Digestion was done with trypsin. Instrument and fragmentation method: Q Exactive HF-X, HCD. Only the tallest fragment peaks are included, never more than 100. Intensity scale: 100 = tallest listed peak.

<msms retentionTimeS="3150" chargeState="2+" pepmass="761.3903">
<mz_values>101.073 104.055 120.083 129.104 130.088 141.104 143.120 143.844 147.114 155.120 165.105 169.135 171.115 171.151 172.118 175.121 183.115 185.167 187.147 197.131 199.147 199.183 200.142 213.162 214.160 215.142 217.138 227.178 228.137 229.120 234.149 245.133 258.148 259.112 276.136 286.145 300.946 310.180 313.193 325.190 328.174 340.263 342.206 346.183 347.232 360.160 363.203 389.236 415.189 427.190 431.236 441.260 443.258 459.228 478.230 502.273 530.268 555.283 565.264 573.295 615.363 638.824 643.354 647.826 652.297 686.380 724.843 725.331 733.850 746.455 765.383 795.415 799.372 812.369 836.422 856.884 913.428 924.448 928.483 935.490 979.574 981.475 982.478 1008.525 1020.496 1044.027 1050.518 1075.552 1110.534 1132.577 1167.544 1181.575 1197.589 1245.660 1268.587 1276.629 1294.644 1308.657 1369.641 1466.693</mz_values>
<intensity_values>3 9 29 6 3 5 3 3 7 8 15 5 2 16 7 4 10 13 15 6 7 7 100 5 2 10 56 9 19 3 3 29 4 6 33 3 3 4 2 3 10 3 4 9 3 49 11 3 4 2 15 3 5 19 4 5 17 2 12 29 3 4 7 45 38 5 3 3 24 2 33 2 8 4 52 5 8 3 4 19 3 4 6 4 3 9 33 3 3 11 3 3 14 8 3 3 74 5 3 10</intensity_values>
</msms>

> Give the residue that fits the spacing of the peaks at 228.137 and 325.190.
Subtraction gives 97.053, which matches the residue mass of proline (P) (97.053).

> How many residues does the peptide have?
Number of residues: 14.

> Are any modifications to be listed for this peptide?
No, none.

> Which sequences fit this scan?
1. NIPFDVALSSDTSR	99%

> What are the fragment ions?
200.142 = a2, 1294.644 = y12, 217.138 = internal-PF-CO, 836.422 = y8, 360.160 = internal-PFD, 647.826 = y12++, 652.297 = y6, 765.383 = y7, 1050.518 = y10, 245.133 = internal-PF, 120.083 = immonium F, 935.490 = y9, 459.228 = internal-PFDV, 228.137 = b2, 530.268 = internal-PFDVA, 1197.589 = y11, 565.264 = y5, 363.203 = y3, 643.354 = internal-PFDVAL, 175.121 = y1, 638.824 = y12-H2O++, 478.230 = y4, 143.120 = internal-VA-CO, 1276.629 = y12-H2O, 286.145 = internal-DVA, 325.190 = b3, 171.115 = internal-VA

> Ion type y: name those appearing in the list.
y1, y3, y4, y5, y6, y7, y8, y9, y10, y11 and y12.

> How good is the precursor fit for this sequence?
Theoretical m/z = 761.3808, thus error = +12.5 ppm.

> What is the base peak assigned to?
You are looking at a2 at m/z 200.142, which corresponds to the first 2 residues (NI), charge 1+, minus CO.